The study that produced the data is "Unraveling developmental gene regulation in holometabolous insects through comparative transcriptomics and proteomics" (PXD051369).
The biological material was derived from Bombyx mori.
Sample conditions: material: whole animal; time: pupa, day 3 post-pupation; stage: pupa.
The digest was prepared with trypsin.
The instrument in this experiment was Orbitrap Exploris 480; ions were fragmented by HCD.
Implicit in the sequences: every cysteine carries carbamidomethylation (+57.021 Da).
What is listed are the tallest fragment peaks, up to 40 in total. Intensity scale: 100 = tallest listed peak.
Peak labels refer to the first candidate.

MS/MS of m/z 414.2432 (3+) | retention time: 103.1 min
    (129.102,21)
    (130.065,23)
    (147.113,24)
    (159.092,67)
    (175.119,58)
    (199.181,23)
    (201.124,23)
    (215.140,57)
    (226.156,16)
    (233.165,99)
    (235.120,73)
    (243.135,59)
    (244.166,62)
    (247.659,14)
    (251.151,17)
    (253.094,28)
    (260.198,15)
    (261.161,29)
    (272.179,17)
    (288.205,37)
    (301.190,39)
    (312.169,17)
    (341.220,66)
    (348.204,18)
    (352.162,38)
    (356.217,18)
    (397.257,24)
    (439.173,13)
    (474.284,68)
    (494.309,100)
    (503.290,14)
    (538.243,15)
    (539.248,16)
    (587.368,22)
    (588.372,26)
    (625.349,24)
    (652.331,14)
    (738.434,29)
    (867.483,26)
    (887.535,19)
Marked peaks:
m/z 494.309: y(4)
m/z 233.165: a(2)
m/z 738.434: y(6)
m/z 261.161: b(2)
m/z 867.483: y(7)
m/z 625.349: y(5)
m/z 397.257: y(3)
m/z 147.113: y(1)
m/z 129.102: y(1)-H2O
m/z 356.217: internal-LLE
m/z 348.204: internal-PHI
m/z 260.198: y(2)
m/z 503.290: b(4)
m/z 247.659: y(4)(2+)
Candidate sequences: {"FLLELMPHIK": "99%"}
Mods: none | Theoretical neutral mass: 1239.7050 Da | Matched intensity: 33% | Protein's organism: Bombyx mori | Measured neutral mass: 1239.708 Da | Residues whose order the peaks leave open: F1-L2
Another precursor seems to contribute: VDHWLLWLR [z=3] - y(1) 175.119, y(2) 288.205, b(3) 352.162, y(3) 474.284, b(4) 538.243, y(4) 587.368